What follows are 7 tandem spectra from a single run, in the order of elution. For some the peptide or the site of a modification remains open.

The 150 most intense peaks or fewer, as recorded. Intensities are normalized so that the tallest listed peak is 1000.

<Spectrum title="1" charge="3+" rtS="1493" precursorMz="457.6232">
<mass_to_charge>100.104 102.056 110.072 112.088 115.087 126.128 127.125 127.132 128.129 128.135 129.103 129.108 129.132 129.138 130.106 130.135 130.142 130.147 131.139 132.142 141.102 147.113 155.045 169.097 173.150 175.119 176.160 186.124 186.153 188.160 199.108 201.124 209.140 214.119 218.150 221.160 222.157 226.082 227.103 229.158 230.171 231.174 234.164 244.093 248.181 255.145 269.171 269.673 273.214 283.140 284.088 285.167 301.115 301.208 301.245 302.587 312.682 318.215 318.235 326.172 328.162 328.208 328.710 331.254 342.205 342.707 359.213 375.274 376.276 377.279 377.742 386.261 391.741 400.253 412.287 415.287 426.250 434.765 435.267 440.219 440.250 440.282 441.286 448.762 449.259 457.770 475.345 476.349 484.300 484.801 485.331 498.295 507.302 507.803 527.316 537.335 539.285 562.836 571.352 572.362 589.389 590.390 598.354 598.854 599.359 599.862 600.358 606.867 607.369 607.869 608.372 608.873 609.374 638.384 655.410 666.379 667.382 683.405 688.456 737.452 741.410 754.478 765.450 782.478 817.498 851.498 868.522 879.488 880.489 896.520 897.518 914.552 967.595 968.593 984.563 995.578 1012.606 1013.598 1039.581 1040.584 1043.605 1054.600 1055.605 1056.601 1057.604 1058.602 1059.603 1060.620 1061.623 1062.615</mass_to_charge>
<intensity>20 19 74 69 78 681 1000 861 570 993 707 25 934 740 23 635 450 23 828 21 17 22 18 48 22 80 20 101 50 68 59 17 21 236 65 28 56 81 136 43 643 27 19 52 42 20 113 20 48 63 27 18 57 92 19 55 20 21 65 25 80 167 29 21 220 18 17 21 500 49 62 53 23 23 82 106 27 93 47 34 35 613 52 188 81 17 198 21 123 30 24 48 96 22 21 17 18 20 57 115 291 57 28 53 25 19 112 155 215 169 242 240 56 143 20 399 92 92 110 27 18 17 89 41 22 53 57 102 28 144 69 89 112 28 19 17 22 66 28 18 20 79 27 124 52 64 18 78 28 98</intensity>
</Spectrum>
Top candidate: (tmt)-ARPEVNVK(tmt) [0.99]
Cleavages seen: 7 of 7 | Organism: Mus musculus | Precursor neutral mass: 1369.848 Da
Fragment matches: y1 = 376.276 | y2 = 475.345 | y3 = 589.389 | y4 = 688.456 | y5 = 817.498 | y6 = 914.552 | b1 = 301.208 | b2^2 = 229.158 | b4 = 683.405 | b4^2 = 342.205 | b5 = 782.478 | b5^2 = 391.741 | b6 = 896.520 | b6^2 = 448.762 | b7 = 995.578 | b7^2 = 498.295 | y3-17 = 572.362 | y7-17^2 = 527.316 | b2-17 = 440.282 | b3-17 = 537.335 | b3-17^2 = 269.171 | b4-17 = 666.379 | b5-17 = 765.450 | b6-17 = 879.488 | b6-17^2 = 440.250 | a1 = 273.214 | a4 = 655.410 | a5 = 754.478 | a6 = 868.522 | a7 = 967.595 | internal VN-28 = 186.124 | internal PE-28 = 199.108 | internal VN = 214.119 | internal PE = 227.103 | internal PEV = 326.172 | internal PEVNV = 539.285 | immonium E = 102.056 | immonium R-17 = 112.088 | whole tag = 230.171 | tag reporter = 126.128 | tag reporter = 127.125 | tag reporter = 127.132 | tag reporter = 128.129 | tag reporter = 128.135 | tag reporter = 129.132 | tag reporter = 129.138 | tag reporter = 130.135 | tag reporter = 130.142 | tag reporter = 130.147 | tag reporter = 131.139 | tag reporter isotope = 132.142 | whole tag isotope = 231.174 | b3-17^2 isotope = 269.673 | b4^2 isotope = 342.707 | y1 isotope = 377.279 | b2-17 isotope = 441.286 | b6^2 isotope = 449.259 | y2 isotope = 476.349 | y3 isotope = 590.390 | b4-17 isotope = 667.382 | b6-17 isotope = 880.489 | b6 isotope = 897.518 | a7 isotope = 968.593

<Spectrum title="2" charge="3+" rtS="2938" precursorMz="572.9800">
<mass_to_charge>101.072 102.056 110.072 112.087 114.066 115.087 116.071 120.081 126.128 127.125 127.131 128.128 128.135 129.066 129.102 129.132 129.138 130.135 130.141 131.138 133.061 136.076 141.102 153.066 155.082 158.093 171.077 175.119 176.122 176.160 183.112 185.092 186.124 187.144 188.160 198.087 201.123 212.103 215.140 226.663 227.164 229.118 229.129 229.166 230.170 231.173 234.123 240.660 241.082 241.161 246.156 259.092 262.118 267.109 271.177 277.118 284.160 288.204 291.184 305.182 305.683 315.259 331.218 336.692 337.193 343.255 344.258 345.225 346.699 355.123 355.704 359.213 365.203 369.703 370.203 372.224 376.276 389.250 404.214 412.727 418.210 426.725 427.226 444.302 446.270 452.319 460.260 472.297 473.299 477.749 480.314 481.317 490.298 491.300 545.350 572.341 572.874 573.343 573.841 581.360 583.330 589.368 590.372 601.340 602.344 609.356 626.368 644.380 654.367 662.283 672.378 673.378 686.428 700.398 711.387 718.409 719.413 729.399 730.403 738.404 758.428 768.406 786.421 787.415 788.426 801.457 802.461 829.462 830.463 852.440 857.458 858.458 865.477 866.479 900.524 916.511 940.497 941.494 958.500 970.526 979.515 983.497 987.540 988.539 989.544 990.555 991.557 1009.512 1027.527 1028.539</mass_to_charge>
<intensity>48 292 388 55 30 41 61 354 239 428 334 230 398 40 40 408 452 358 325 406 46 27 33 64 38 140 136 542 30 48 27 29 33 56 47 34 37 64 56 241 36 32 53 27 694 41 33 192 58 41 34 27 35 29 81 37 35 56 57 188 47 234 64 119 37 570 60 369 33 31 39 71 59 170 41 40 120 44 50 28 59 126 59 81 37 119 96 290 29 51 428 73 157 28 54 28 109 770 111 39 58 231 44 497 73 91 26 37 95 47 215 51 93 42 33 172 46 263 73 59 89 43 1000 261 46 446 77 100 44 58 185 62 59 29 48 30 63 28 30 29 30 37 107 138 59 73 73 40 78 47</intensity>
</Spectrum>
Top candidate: (tmt)-LHEENFEVTTLR [0.99]
Cleavages seen: 11 of 11 | Organism: Mus musculus | Precursor neutral mass: 1715.918 Da
Fragment matches: y1 = 175.119 | y2 = 288.204 | y3 = 389.250 | y4 = 490.298 | y5 = 589.368 | y6 = 718.409 | y7 = 865.477 | y8 = 979.515 | b1 = 343.255 | b2 = 480.314 | b2^2 = 240.660 | b3 = 609.356 | b3^2 = 305.182 | b4 = 738.404 | b4^2 = 369.703 | b5 = 852.440 | b5^2 = 426.725 | y1-17 = 158.093 | y2-17 = 271.177 | y3-17 = 372.224 | y3-18^2 = 186.124 | y6-18 = 700.398 | b5-17^2 = 418.210 | a1 = 315.259 | a2 = 452.319 | a3 = 581.360 | immonium E = 102.056 | immonium H = 110.072 | immonium R-17 = 112.087 | immonium F = 120.081 | whole tag = 230.170 | tag reporter = 126.128 | tag reporter = 127.125 | tag reporter = 127.131 | tag reporter = 128.128 | tag reporter = 128.135 | tag reporter = 129.132 | tag reporter = 129.138 | tag reporter = 130.135 | tag reporter = 130.141 | tag reporter = 131.138 | y1 isotope = 176.122 | whole tag isotope = 231.173 | b2^2 isotope = 241.161 | b3^2 isotope = 305.683 | b1 isotope = 344.258 | b4^2 isotope = 370.203 | b5^2 isotope = 427.226 | b2 isotope = 481.317 | y4 isotope = 491.300 | y5 isotope = 590.372 | y6 isotope = 719.413 | y7 isotope = 866.479

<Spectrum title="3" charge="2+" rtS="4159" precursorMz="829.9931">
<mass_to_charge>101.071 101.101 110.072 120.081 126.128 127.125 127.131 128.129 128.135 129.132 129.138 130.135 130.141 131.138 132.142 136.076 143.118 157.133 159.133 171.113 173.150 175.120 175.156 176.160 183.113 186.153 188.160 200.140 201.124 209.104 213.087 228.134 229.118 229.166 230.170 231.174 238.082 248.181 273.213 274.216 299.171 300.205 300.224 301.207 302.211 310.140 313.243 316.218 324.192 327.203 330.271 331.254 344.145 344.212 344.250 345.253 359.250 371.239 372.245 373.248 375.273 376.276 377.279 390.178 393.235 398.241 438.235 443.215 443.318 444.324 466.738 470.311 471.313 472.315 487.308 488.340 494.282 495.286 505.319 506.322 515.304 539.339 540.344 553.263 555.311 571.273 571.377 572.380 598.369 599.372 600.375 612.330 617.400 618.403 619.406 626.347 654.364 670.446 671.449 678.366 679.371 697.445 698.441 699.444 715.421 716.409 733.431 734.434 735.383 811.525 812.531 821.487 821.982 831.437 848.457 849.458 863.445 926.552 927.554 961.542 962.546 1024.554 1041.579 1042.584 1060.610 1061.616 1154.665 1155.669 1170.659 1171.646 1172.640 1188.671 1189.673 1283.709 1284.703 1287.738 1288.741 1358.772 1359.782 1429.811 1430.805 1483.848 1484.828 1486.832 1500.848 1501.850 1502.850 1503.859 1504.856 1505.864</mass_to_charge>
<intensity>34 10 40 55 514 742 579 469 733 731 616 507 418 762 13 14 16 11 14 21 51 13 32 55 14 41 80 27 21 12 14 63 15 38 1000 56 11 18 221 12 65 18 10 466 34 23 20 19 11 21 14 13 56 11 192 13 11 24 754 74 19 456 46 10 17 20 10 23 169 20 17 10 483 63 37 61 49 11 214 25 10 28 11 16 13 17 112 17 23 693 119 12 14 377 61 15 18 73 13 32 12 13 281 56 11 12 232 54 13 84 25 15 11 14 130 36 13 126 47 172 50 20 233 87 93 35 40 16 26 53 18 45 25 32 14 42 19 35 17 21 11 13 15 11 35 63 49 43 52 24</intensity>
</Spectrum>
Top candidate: (tmt)-AAVQVLDDIEK(tmt) [0.99]
Cleavages seen: 10 of 10 | Organism: Mus musculus | Precursor neutral mass: 1657.972 Da
Fragment matches: y1 = 376.276 | y2 = 505.319 | y3 = 618.403 | y4 = 733.431 | y5 = 848.457 | y6 = 961.542 | y7 = 1060.610 | y8 = 1188.671 | y9 = 1287.738 | y10 = 1358.772 | b1 = 301.207 | b2 = 372.245 | b3 = 471.313 | b4 = 599.372 | b5 = 698.441 | b6 = 811.525 | b7 = 926.552 | b8 = 1041.579 | b9 = 1154.665 | b10 = 1283.709 | y1-17 = 359.250 | y2-18 = 487.308 | y4-18 = 715.421 | y4-17 = 716.409 | y8-18 = 1170.659 | y8-17 = 1171.646 | b8-17 = 1024.554 | a1 = 273.213 | a2 = 344.250 | a3 = 443.318 | a4 = 571.377 | a5 = 670.446 | internal AV-28 = 143.118 | internal AV = 171.113 | internal VQ-28 = 200.140 | internal LD-28 = 201.124 | internal VQ = 228.134 | internal LD = 229.118 | internal AVQ = 299.171 | internal VQV = 327.203 | internal LDD = 344.145 | internal AVQV = 398.241 | internal VLDD = 443.215 | immonium Q = 101.071 | whole tag = 230.170 | tag reporter = 126.128 | tag reporter = 127.125 | tag reporter = 127.131 | tag reporter = 128.129 | tag reporter = 128.135 | tag reporter = 129.132 | tag reporter = 129.138 | tag reporter = 130.135 | tag reporter = 130.141 | tag reporter = 131.138 | tag reporter isotope = 132.142 | whole tag isotope = 231.174 | a1 isotope = 274.216 | b1 isotope = 302.211 | a2 isotope = 345.253 | b2 isotope = 373.248 | y1 isotope = 377.279 | a3 isotope = 444.324 | b3 isotope = 472.315 | y2 isotope = 506.322 | a4 isotope = 572.380 | b4 isotope = 600.375 | y3 isotope = 619.406 | a5 isotope = 671.449 | b5 isotope = 699.444 | y4 isotope = 734.434 | b6 isotope = 812.531 | y5 isotope = 849.458 | b7 isotope = 927.554 | y6 isotope = 962.546 | b8 isotope = 1042.584 | y7 isotope = 1061.616 | b9 isotope = 1155.669 | y8-17 isotope = 1172.640 | y8 isotope = 1189.673 | b10 isotope = 1284.703 | y9 isotope = 1288.741 | y10 isotope = 1359.782
Probable co-eluting peptide: (tmt)-YTPSGQSGAAASESLFISNHAY/3 at m/z 829.74, with y3 = 390.178 | b2 = 494.282 | b4 = 678.366 | b5 = 735.383 | b6 = 863.445

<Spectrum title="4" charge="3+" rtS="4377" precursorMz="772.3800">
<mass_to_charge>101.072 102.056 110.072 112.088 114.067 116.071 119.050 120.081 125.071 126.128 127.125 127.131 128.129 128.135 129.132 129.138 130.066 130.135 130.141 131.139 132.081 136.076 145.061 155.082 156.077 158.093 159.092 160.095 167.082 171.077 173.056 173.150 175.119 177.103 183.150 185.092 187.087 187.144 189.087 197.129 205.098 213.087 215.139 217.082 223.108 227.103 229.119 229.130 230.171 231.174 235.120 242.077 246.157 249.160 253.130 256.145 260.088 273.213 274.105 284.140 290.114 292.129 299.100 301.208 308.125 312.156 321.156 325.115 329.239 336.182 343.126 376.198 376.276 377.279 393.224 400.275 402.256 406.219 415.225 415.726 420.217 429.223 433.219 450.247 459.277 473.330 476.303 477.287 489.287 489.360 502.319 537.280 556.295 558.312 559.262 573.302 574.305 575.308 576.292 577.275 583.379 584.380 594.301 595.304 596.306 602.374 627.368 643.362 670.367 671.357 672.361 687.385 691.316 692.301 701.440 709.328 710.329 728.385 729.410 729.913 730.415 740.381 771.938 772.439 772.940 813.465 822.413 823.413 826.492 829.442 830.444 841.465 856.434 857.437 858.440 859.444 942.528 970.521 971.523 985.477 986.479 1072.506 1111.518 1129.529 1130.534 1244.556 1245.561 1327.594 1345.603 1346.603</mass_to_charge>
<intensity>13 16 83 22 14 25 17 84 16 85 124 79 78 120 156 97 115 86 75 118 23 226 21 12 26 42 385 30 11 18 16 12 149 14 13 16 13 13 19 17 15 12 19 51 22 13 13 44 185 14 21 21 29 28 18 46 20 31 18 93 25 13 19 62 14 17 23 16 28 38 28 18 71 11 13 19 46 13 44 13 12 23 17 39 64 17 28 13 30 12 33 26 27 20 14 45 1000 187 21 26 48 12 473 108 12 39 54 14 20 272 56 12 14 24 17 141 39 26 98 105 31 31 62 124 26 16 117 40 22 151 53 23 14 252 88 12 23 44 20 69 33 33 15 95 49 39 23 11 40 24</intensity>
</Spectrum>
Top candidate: (tmt)-ATGDPWLTDGSYLDGSGFAR [0.99]
Cleavages seen: 19 of 19 | Precursor neutral mass: 2314.118 Da
Fragment matches: y1 = 175.119 | y2 = 246.157 | y3 = 393.224 | y4 = 450.247 | y5 = 537.280 | y6 = 594.301 | y7 = 709.328 | y8 = 822.413 | y9 = 985.477 | y10 = 1072.506 | y11 = 1129.529 | y12 = 1244.556 | y13 = 1345.603 | b1 = 301.208 | b2 = 402.256 | b3 = 459.277 | b4 = 574.305 | b5 = 671.357 | b6 = 857.437 | b7 = 970.521 | y1-17 = 158.093 | y2-17 = 229.130 | y3-17 = 376.198 | y4-17 = 433.219 | y6-18 = 576.292 | y6-17 = 577.275 | y7-18 = 691.316 | y7-17 = 692.301 | y11-18 = 1111.518 | y13-18 = 1327.594 | b4-18 = 556.295 | a1 = 273.213 | a5 = 643.362 | a6 = 829.442 | a7 = 942.528 | internal GS = 145.061 | internal GD = 173.056 | internal GF-28 = 177.103 | internal DP-28 = 185.092 | internal LT-28 = 187.144 | internal TD-28 = 189.087 | internal LT-18 = 197.129 | internal GF = 205.098 | internal DP = 213.087 | internal LT = 215.139 | internal TD = 217.082 | internal LD = 229.119 | internal DGS-18 = 242.077 | internal PW-28 = 256.145 | internal DGS = 260.088 | internal TGD = 274.105 | internal PW = 284.140 | internal GSY-18 = 290.114 | internal SGF = 292.129 | internal GSY = 308.125 | immonium R-17 = 112.088 | immonium F = 120.081 | immonium Y = 136.076 | immonium W = 159.092 | whole tag = 230.171 | tag reporter = 126.128 | tag reporter = 127.125 | tag reporter = 127.131 | tag reporter = 128.129 | tag reporter = 128.135 | tag reporter = 129.132 | tag reporter = 129.138 | tag reporter = 130.135 | tag reporter = 130.141 | tag reporter = 131.139 | immonium W isotope = 160.095 | whole tag isotope = 231.174 | b4 isotope = 575.308 | y6 isotope = 595.304 | y6 2nd isotope = 596.306 | b5 isotope = 672.361 | y7 isotope = 710.329 | y8 isotope = 823.413 | a6 isotope = 830.444 | b6 isotope = 858.440 | b6 2nd isotope = 859.444 | b7 isotope = 971.523 | y9 isotope = 986.479 | y11 isotope = 1130.534 | y12 isotope = 1245.561 | y13 isotope = 1346.603

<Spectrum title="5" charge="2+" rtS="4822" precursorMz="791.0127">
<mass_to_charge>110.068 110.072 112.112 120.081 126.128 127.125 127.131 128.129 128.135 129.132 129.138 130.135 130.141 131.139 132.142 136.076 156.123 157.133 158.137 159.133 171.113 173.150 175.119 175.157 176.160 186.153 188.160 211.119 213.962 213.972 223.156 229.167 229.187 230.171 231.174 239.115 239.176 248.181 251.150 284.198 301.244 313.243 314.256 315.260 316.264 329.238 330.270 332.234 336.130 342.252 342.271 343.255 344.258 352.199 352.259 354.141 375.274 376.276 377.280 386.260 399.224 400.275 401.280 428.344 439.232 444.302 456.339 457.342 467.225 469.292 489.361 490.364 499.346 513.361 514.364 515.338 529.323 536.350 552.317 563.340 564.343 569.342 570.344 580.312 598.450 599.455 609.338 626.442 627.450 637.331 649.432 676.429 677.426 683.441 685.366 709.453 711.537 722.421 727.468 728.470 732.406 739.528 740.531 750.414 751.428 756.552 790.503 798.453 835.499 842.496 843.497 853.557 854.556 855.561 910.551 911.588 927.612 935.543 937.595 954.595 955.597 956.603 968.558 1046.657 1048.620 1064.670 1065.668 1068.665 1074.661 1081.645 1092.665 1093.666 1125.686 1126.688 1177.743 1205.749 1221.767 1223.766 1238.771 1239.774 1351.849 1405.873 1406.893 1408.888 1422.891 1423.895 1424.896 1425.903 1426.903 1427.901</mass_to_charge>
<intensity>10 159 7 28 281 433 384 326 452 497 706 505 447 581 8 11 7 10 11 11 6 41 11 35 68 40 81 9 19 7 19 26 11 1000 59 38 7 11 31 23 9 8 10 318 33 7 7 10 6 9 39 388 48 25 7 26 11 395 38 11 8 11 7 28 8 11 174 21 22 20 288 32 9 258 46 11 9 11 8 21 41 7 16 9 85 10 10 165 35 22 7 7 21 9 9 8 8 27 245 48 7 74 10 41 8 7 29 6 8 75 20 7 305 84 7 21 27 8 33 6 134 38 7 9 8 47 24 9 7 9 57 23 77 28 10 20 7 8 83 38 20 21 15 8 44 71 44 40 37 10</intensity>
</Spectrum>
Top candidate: (tmt)-ILGLLDTHLK(tmt) [0.99]
Cleavages seen: 9 of 9 | Organism: Mus musculus | Precursor neutral mass: 1580.011 Da
Fragment matches: y1 = 376.276 | y2 = 489.361 | y4 = 727.468 | y5 = 842.496 | y7 = 1068.665 | y8 = 1125.686 | y8^2 = 563.340 | y9 = 1238.771 | b1 = 343.255 | b2 = 456.339 | b3 = 513.361 | b4 = 626.442 | b5 = 739.528 | b6 = 854.556 | b7 = 955.597 | b8 = 1092.665 | b9 = 1205.749 | y4-18 = 709.453 | y6-18^2 = 469.292 | b7-18 = 937.595 | b8-18 = 1074.661 | a1 = 315.260 | a2 = 428.344 | a4 = 598.450 | a5 = 711.537 | a7 = 927.612 | a8 = 1064.670 | internal LG = 171.113 | internal TH-28 = 211.119 | internal HL-28 = 223.156 | internal TH = 239.115 | internal HL = 251.150 | internal LGL = 284.198 | internal DTH-18 = 336.130 | internal THL = 352.199 | internal DTH = 354.141 | internal GLLD = 399.224 | internal LDTH = 467.225 | immonium H = 110.072 | whole tag = 230.171 | tag reporter = 126.128 | tag reporter = 127.125 | tag reporter = 127.131 | tag reporter = 128.129 | tag reporter = 128.135 | tag reporter = 129.132 | tag reporter = 129.138 | tag reporter = 130.135 | tag reporter = 130.141 | tag reporter = 131.139 | tag reporter isotope = 132.142 | whole tag isotope = 231.174 | a1 isotope = 316.264 | b1 isotope = 344.258 | y1 isotope = 377.280 | b2 isotope = 457.342 | y2 isotope = 490.364 | b3 isotope = 514.364 | a4 isotope = 599.455 | b4 isotope = 627.450 | y4 isotope = 728.470 | b5 isotope = 740.531 | y5 isotope = 843.497 | b6 isotope = 855.561 | b7 isotope = 956.603 | a8 isotope = 1065.668 | b8 isotope = 1093.666 | y8 isotope = 1126.688 | y9 isotope = 1239.774

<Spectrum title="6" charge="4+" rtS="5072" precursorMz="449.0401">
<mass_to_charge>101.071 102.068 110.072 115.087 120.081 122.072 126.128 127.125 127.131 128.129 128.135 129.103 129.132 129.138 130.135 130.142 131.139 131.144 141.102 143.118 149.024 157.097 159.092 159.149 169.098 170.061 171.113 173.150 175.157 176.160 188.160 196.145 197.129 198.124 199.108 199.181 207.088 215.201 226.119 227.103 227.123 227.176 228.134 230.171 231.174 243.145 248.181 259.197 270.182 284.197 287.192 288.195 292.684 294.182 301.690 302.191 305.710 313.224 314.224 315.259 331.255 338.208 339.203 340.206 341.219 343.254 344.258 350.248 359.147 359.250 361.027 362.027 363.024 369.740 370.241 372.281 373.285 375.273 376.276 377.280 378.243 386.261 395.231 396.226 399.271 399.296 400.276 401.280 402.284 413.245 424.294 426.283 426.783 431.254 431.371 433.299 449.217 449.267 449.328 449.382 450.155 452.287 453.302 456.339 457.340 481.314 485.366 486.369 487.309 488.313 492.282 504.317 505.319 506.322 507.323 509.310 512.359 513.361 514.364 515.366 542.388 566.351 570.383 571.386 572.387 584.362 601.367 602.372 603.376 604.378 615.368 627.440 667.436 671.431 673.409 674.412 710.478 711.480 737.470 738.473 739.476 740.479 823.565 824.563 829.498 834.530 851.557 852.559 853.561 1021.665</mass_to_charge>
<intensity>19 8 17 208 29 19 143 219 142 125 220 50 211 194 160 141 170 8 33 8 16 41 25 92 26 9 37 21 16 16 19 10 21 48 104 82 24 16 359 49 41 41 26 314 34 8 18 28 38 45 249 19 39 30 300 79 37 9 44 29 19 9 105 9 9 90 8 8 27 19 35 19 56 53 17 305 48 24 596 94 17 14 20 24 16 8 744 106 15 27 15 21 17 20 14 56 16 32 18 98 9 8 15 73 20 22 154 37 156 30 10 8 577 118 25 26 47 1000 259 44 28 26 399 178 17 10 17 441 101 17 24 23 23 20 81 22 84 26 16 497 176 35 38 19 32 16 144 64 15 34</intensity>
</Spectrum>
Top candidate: (tmt)-GLIPQLIGVAPEK(tmt) [0.70]; or (tmt)-GLLPQLLGVAPEK(tmt) [0.30]
Precursor neutral mass: 1792.131 Da
Fragment matches for the leading candidate: y1 = 376.276 | y2 = 505.319 | y3 = 602.372 | y3^2 = 301.690 | y4 = 673.409 | y6 = 829.498 | b1 = 287.192 | b2 = 400.276 | b3 = 513.361 | b5 = 738.473 | b6 = 851.557 | b8 = 1021.665 | y1-17 = 359.250 | y2-18 = 487.309 | y3-18 = 584.362 | y3-18^2 = 292.684 | b6-17 = 834.530 | a1 = 259.197 | a2 = 372.281 | a3 = 485.366 | a5 = 710.478 | a6 = 823.565 | internal GV-28 = 129.103 | internal AP-28 = 141.102 | internal IG-28 = 143.118 | internal GV = 157.097 | internal AP = 169.098 | internal IG = 171.113 | internal PQ-28 = 198.124 | internal PE-28 = 199.108 | internal LI-28 = 199.181 | internal PQ = 226.119 | internal PE = 227.103 | internal LI = 227.176 | internal GVA = 228.134 | internal IGV = 270.182 | internal LIG = 284.197 | internal IPQ = 339.203 | internal IGVA = 341.219 | internal LIPQ = 452.287 | internal PQLIG = 509.310 | immonium Q = 101.071 | whole tag = 230.171 | tag reporter = 126.128 | tag reporter = 127.125 | tag reporter = 127.131 | tag reporter = 128.129 | tag reporter = 128.135 | tag reporter = 129.132 | tag reporter = 129.138 | tag reporter = 130.135 | tag reporter = 130.142 | tag reporter = 131.139 | tag reporter = 131.144 | internal PQ isotope = 227.123 | whole tag isotope = 231.174 | b1 isotope = 288.195 | y3^2 isotope = 302.191 | internal IPQ isotope = 340.206 | a2 isotope = 373.285 | y1 isotope = 377.280 | b2 isotope = 401.280 | b2 2nd isotope = 402.284 | a3 isotope = 486.369 | y2-18 isotope = 488.313 | y2 isotope = 506.322 | y2 2nd isotope = 507.323 | b3 isotope = 514.364 | b3 2nd isotope = 515.366 | y3 isotope = 603.376 | y3 2nd isotope = 604.378 | y4 isotope = 674.412 | a5 isotope = 711.480 | b5 isotope = 739.476 | b5 2nd isotope = 740.479 | a6 isotope = 824.563 | b6 isotope = 852.559 | b6 2nd isotope = 853.561

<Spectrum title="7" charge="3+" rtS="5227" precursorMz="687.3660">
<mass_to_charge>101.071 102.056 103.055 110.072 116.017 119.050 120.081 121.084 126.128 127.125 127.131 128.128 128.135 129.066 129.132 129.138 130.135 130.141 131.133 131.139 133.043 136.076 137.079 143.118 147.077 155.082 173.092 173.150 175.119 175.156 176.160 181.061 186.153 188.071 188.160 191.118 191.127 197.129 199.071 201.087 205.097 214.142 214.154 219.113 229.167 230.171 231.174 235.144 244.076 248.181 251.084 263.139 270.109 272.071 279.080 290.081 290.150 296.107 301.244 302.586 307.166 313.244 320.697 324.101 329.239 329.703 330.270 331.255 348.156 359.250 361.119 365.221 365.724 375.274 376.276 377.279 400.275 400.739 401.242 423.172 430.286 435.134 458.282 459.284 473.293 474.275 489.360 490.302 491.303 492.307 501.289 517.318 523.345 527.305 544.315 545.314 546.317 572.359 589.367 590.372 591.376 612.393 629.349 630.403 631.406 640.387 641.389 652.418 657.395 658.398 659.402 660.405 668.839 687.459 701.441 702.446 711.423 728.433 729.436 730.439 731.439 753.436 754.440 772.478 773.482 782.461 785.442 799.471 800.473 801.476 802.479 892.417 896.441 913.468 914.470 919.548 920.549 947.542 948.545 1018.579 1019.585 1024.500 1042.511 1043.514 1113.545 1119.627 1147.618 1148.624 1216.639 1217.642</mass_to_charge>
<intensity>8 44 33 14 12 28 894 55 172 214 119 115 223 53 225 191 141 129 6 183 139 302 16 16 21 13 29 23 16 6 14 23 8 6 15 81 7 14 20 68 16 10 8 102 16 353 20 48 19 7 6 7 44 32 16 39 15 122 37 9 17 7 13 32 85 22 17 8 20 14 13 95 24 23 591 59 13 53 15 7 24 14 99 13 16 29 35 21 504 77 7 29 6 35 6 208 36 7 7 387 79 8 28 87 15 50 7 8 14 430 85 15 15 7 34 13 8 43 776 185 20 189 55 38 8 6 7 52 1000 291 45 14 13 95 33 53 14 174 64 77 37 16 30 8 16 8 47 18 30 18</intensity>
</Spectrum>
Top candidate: (tmt)-VESLAAFAEC(cam)YVDK(tmt) [0.99]
Cleavages seen: 13 of 13 | Precursor neutral mass: 2059.076 Da
Fragment matches: y1 = 376.276 | y2 = 491.303 | y3 = 590.372 | y4 = 753.436 | y5 = 913.468 | y6 = 1042.511 | y7 = 1113.545 | b1 = 329.239 | b2 = 458.282 | b3 = 545.314 | b4 = 658.398 | b5 = 729.436 | b6 = 800.473 | b7 = 947.542 | b8 = 1018.579 | b9 = 1147.618 | y1-17 = 359.250 | y2-18 = 473.293 | y2-17 = 474.275 | y3-18 = 572.359 | y5-17 = 896.441 | y6-18 = 1024.500 | b3-18 = 527.305 | b4-18 = 640.387 | b5-18 = 711.423 | b6-18 = 782.461 | a1 = 301.244 | a2 = 430.286 | a3 = 517.318 | a4 = 630.403 | a5 = 701.441 | a6 = 772.478 | a7 = 919.548 | a9 = 1119.627 | internal AE-28 = 173.092 | internal AF-28 = 191.118 | internal AE = 201.087 | internal AF = 219.113 | internal YV-28 = 235.144 | internal YV = 263.139 | internal EC(cam)-18 = 272.071 | internal EC(cam) = 290.081 | internal AAF = 290.150 | internal C(cam)Y-28 = 296.107 | internal C(cam)Y = 324.101 | internal FAE = 348.156 | internal AEC(cam) = 361.119 | internal C(cam)YV = 423.172 | immonium E = 102.056 | immonium F = 120.081 | immonium C(cam) = 133.043 | immonium Y = 136.076 | whole tag = 230.171 | tag reporter = 126.128 | tag reporter = 127.125 | tag reporter = 127.131 | tag reporter = 128.128 | tag reporter = 128.135 | tag reporter = 129.132 | tag reporter = 129.138 | tag reporter = 130.135 | tag reporter = 130.141 | tag reporter = 131.133 | tag reporter = 131.139 | immonium F isotope = 121.084 | immonium Y isotope = 137.079 | whole tag isotope = 231.174 | y1 isotope = 377.279 | b2 isotope = 459.284 | y2 isotope = 492.307 | b3 isotope = 546.317 | y3 isotope = 591.376 | a4 isotope = 631.406 | b4-18 isotope = 641.389 | b4 isotope = 659.402 | b4 2nd isotope = 660.405 | a5 isotope = 702.446 | b5 isotope = 730.439 | b5 2nd isotope = 731.439 | y4 isotope = 754.440 | a6 isotope = 773.482 | b6 isotope = 801.476 | b6 2nd isotope = 802.479 | y5 isotope = 914.470 | a7 isotope = 920.549 | b7 isotope = 948.545 | b8 isotope = 1019.585 | y6 isotope = 1043.514 | b9 isotope = 1148.624

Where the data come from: The sample was sourced from Mus musculus. Conditions of this sample: material: skeletal muscle. Proteins were digested with trypsin. Mass spectrometer: Q Exactive HF.